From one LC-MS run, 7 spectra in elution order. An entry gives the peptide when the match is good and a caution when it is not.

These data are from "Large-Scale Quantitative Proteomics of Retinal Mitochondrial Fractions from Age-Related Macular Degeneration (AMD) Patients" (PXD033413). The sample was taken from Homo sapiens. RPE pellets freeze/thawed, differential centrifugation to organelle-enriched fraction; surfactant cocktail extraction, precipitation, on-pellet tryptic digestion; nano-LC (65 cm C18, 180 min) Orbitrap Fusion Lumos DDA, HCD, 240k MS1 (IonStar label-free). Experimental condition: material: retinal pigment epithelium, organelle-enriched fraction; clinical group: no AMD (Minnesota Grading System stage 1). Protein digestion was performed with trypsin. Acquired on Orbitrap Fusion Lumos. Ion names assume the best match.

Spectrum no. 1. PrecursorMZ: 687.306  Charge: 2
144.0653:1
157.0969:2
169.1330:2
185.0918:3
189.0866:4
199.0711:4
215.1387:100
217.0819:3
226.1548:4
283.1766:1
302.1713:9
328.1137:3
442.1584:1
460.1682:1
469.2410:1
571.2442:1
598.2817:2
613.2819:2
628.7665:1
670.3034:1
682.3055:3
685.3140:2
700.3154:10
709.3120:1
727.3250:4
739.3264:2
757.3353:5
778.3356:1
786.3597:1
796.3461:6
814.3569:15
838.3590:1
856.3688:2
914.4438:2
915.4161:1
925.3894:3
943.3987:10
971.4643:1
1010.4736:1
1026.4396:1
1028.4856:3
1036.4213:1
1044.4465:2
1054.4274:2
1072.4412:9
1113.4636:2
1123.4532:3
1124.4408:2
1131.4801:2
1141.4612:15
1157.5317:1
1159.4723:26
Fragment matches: no assignments
Top candidate: unassigned
Neutral mass: 1372.597 Da

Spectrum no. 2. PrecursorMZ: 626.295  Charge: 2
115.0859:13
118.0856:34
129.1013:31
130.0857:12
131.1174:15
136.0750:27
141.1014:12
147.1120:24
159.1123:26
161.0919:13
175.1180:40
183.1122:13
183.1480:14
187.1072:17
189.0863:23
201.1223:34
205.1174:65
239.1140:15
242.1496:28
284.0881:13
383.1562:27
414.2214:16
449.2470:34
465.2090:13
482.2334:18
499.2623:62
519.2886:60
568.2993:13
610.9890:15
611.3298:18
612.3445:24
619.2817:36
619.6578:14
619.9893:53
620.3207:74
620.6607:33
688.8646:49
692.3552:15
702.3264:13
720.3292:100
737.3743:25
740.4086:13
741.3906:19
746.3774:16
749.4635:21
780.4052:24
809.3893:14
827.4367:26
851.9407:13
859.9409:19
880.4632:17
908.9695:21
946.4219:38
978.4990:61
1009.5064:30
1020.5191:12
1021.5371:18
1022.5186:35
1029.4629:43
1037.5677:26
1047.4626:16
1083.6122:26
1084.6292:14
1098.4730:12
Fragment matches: y1 = 118.0856, y2-H2O = 187.1072, y2 = 205.1174, b3 = 284.0881, b4 = 383.1562, b9-NH3²⁺ = 465.2090, b6 = 619.2817, b7-H2O = 702.3264, b7 = 720.3292, b9 = 946.4219, b10-H2O = 1029.4629, b10 = 1047.4626
Top candidate: N(-17.03)GEVVHTPETSV - 70% or other - 30%
Neutral mass: 1250.575 Da

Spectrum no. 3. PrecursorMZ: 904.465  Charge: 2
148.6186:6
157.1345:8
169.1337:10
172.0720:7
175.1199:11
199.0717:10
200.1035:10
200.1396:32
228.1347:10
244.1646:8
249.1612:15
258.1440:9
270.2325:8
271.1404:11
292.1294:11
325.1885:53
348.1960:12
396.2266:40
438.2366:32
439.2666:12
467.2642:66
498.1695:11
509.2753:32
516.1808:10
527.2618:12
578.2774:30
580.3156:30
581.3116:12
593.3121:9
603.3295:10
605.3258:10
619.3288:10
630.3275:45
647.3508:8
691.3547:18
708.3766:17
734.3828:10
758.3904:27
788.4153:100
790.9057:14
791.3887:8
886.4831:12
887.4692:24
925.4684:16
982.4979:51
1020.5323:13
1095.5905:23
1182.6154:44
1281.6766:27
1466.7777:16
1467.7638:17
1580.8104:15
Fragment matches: internal NG = 172.0720, y1 = 175.1199, a2 = 200.1396, b2 = 228.1347, b6 = 527.2618, y6 = 578.2774, y7 = 691.3547, y8 = 788.4153, y17²⁺ = 790.9057, y9 = 925.4684, y10 = 982.4979, b11 = 1020.5323, y11 = 1095.5905, y12 = 1182.6154, y13 = 1281.6766, y16 = 1466.7777, y17 = 1580.8104
Top candidate: NINGGAVSLGHPIGMSGAR - 99%
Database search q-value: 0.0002
Protein's organism: Homo sapiens
Neutral mass: 1806.915 Da

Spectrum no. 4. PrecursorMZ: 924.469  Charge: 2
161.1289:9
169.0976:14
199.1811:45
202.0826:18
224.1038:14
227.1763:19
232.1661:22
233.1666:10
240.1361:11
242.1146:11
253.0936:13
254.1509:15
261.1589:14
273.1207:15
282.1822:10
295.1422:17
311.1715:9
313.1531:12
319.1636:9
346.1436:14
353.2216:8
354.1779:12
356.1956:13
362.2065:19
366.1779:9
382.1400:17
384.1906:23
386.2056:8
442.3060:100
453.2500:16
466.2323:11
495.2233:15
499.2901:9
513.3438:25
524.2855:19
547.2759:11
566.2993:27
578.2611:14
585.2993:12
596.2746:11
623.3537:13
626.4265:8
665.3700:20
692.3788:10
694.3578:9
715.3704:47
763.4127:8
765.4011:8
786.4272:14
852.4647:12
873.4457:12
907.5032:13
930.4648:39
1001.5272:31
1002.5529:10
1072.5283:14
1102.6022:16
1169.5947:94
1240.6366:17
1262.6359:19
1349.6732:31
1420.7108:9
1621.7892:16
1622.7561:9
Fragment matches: a2 = 199.1811, b2 = 227.1763, b5 = 499.2901, y10 = 1102.6022, y11 = 1262.6359, y12 = 1349.6732, y13 = 1420.7108, y15 = 1621.7892
Top candidate: IISNASC(+57.02)TTNC(+71.04)LAPLAK - 35% or other - 65%
Neutral mass: 1846.923 Da

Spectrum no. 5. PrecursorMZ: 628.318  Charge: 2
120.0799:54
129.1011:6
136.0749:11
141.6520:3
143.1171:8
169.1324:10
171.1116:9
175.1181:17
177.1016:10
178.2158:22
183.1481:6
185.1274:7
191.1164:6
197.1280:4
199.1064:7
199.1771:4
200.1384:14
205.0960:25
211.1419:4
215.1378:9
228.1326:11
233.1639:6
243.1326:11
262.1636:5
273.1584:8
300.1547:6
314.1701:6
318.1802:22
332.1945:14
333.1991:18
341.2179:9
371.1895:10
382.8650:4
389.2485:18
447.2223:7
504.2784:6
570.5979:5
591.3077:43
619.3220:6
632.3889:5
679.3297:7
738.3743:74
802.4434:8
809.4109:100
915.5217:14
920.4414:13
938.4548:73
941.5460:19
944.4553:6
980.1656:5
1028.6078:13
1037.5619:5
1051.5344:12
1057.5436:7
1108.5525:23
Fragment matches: immonium F = 120.0799, internal GL-CO = 143.1171, internal GL = 171.1116, y1 = 175.1181, a2 = 177.1016, b2 = 205.0960, internal LE-CO = 215.1378, internal LE = 243.1326, internal GLE = 300.1547, internal LEA = 314.1701, b3 = 318.1802, internal GLEA = 371.1895, b4 = 447.2223, y4 = 504.2784, y5 = 591.3077, y6 = 738.3743, y7 = 809.4109, y8-H2O = 920.4414, y8 = 938.4548, y9 = 1051.5344, y10 = 1108.5525
Top candidate: FGLEAFSD(+14.02)SLR - 35% or FGLEAFSDSLR(+14.02) - 20% or other - 45%
The fragments leave the site open.
Neutral mass: 1254.621 Da

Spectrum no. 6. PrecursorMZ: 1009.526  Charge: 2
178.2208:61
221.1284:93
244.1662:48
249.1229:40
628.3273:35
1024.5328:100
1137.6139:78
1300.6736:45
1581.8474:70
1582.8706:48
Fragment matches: a2 = 221.1284, y2 = 244.1662, b2 = 249.1229, y10 = 1024.5328, y11 = 1137.6139, y12 = 1300.6736, y15 = 1581.8474
Top candidate: TFSTPALYIYTSGTTGLPK - 90%
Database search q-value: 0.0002
Protein's organism: Homo sapiens
Neutral mass: 2017.037 Da

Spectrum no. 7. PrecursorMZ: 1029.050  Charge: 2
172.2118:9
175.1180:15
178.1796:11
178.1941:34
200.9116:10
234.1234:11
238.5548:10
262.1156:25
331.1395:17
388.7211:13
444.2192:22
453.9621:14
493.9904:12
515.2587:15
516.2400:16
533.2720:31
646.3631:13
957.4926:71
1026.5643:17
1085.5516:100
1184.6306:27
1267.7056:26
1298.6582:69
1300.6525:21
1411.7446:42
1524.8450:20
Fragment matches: y1 = 175.1180, a2 = 234.1234, b2 = 262.1156, b3-H2O = 331.1395, b4-H2O = 444.2192, b5-H2O = 515.2587, b5-NH3 = 516.2400, b5 = 533.2720, b6 = 646.3631, y10 = 957.4926, y12 = 1085.5516, y13 = 1184.6306, y14 = 1298.6582, y15 = 1411.7446, y16 = 1524.8450
Top candidate: NFSLAILNVGAPAAGMNAAVR - 90%
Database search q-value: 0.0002
Protein's organism: Homo sapiens
Neutral mass: 2056.085 Da